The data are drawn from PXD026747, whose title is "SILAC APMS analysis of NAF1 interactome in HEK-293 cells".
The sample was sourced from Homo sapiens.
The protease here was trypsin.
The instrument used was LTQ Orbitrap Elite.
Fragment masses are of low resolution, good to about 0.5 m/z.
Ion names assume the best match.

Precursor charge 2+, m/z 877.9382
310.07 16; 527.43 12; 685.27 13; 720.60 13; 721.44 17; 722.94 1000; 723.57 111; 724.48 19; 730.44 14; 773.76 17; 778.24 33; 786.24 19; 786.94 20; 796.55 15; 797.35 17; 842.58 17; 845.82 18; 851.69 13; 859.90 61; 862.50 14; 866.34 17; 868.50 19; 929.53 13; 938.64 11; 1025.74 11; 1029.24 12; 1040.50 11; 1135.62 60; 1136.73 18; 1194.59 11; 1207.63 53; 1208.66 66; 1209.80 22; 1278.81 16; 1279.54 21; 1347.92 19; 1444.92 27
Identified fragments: y13^2+ 722.94, y10 1135.62, y10 iso1 1136.73, y13 1444.92
Interpretation: FYPPDPAQLSEDITR[Label:13C(6)], 35%